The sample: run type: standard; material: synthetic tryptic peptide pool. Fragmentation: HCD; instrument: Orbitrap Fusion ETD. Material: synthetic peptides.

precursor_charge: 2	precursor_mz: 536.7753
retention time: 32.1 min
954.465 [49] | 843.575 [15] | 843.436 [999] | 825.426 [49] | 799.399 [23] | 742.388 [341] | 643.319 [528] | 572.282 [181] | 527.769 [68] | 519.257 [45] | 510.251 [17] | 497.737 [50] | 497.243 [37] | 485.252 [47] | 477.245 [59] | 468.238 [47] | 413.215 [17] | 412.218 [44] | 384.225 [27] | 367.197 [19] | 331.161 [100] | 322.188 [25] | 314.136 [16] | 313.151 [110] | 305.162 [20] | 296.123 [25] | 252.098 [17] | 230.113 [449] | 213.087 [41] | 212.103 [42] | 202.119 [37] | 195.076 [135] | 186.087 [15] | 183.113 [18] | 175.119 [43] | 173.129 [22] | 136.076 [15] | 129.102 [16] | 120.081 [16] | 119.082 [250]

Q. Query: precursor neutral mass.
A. Using (m/z − 1.00728) × 2, the mass is 1071.536 Da.

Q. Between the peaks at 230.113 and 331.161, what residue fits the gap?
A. The separation is 101.048, consistent with threonine (T) at residue mass 101.048.

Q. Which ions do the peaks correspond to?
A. 175.12: y1 | 322.19: y2 | 485.25: y3 | 572.28: y4 | 643.32: y5 | 742.39: y6 | 843.44: y7 | 230.11: b2 | 331.16: b3 | 305.16: y2-NH3 | 825.43: y7-H2O | 954.47: y8-NH3 | 477.25: y8-H2O++ | 212.10: b2-H2O | 213.09: b2-NH3 | 313.15: b3-H2O | 314.14: b3-NH3 | 412.22: b4-H2O | 202.12: a2 | 527.77: precursor-H2O++ | 120.08: imm. F | 136.08: imm. Y | 413.22: b4-H2O iso1

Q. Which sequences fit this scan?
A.
1. TQTVASYFR | almost certain

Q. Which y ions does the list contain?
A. y1, y2, y3, y4, y5, y6 and y7.

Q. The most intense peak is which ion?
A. Ion: y7. m/z: 843.436. Corresponds to the last 7 residues (TVASYFR), charge 1+.

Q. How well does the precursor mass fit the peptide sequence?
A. Calc. m/z 536.7747, error +1.1 ppm.

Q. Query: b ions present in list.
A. b2 and b3.